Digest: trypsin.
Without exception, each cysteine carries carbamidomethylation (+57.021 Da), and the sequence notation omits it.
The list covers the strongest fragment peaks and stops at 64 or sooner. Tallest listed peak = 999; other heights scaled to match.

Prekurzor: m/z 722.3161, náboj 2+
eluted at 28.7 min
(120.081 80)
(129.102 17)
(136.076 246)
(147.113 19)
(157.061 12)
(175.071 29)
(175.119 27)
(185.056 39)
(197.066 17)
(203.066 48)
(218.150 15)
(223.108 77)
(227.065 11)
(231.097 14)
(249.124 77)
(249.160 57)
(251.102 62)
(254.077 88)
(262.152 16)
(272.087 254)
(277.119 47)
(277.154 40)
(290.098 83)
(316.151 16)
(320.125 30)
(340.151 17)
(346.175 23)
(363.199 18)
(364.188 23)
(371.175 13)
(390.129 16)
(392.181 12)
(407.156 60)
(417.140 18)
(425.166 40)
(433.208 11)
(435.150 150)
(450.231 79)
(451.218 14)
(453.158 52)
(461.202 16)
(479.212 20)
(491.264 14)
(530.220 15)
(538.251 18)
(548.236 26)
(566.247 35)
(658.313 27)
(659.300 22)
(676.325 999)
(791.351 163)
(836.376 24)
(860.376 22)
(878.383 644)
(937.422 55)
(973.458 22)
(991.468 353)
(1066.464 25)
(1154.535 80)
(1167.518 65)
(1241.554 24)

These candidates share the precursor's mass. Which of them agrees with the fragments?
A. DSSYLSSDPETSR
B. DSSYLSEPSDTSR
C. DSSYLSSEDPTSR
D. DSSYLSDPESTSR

Answer: D
In terms of matched b and y ions, the counts are 12 for A, 12 for B, 12 for C and 14 for D.

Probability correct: 0.99
Peak annotations: 175.119: y1 | 262.152: y2 | 363.199: y3 | 450.231: y4 | 676.325: y6 | 791.351: y7 | 878.383: y8 | 991.468: y9 | 1154.535: y10 | 1241.554: y11 | 203.066: b2 | 290.098: b3 | 453.158: b4 | 566.247: b5 | 346.175: y3-NH3 | 433.208: y4-NH3 | 658.313: y6-H2O | 659.300: y6-NH3 | 860.376: y8-H2O | 973.458: y9-H2O | 185.056: b2-H2O | 272.087: b3-H2O | 435.150: b4-H2O | 548.236: b5-H2O | 175.071: a2 | 425.166: a4 | 538.251: a5 | 223.108: int(SY-CO) | 249.160: int(YL-CO) | 251.102: int(SY) | 277.154: int(YL) | 316.151: int(LSD) | 364.188: int(SYL) | 451.218: int(SSYL) | 479.212: int(YLSD) | 136.076: imm(Y)